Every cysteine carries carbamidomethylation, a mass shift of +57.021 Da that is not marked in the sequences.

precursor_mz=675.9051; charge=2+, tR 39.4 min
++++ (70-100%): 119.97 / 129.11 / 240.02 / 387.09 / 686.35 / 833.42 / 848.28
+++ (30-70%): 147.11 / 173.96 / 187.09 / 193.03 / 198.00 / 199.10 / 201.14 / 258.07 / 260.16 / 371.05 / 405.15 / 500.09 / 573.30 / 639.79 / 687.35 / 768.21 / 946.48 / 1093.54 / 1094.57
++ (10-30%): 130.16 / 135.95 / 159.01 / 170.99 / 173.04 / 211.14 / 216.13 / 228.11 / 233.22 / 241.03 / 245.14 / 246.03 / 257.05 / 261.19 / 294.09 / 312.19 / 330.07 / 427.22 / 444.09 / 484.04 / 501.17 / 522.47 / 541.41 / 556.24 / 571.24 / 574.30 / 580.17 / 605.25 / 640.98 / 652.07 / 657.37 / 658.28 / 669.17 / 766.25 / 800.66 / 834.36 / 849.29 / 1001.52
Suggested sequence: EQFLFLSILLK
Certainty: 99%
Competing matches: none close
Modifications: none
Formula: C67H107N13O16
Error: -0.2 ppm
Bond coverage: 7 of 10
From protein: Integrator complex subunit 7 (defl, Q9VT41)
Position in protein: 309-319
Protein's organism: Drosophila melanogaster
Stretches of unproven order: E1-Q2, S7-L9
Annotation:
imm. F	119.97
y7	833.42
y6	686.35
b3-H2O	387.09
b2-H2O	240.02
y1-H2O	129.11
b2	258.07
y5	573.30
y1	147.11
y9	1093.54
b3	405.15
y2	260.16
y8	946.48
b4-H2O	500.09
y6 isotope	687.35
y5-NH3	556.24
y5 isotope	574.30
y7 isotope	834.36

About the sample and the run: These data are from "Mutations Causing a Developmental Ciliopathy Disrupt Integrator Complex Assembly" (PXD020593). Organisms in this study: Drosophila melanogaster and Homo sapiens. Sample conditions: strain: S2. The peptides come from proteins digested with trypsin. The data come from Orbitrap Fusion. The fragment scans are low resolution (about ±0.5 m/z).